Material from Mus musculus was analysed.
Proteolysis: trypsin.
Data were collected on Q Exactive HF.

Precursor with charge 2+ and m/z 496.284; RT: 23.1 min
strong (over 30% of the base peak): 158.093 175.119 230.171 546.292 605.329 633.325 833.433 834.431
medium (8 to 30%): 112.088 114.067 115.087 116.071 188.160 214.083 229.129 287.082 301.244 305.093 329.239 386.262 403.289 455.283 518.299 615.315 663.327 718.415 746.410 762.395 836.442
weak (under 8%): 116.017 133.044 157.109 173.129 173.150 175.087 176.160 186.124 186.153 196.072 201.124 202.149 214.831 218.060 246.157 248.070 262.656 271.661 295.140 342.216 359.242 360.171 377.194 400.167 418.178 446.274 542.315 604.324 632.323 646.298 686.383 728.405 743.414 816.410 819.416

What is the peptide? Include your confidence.
1. (tmt)-VGC(cam)SIAR | 99%

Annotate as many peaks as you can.
112.088  imm(R-NH3)
133.044  imm(C(cam))
157.109  y1-H2O
158.093  y1-NH3
173.129  int. SI-CO
175.119  y1
201.124  int. SI
218.060  int. GC(cam)
229.129  y2-NH3
230.171  whole tag
246.157  y2
248.070  int. C(cam)S
287.082  int. GC(cam)S-H2O
295.140  y5-NH3++
301.244  a1
305.093  int. GC(cam)S
329.239  b1
342.216  y3-NH3
359.242  y3
386.262  b2
418.178  int. GC(cam)SI
446.274  y4
518.299  a3
546.292  b3
605.329  a4
615.315  b4-H2O
633.325  b4
646.298  y6-NH3
663.327  y6
718.415  a5
728.405  b5-H2O
746.410  b5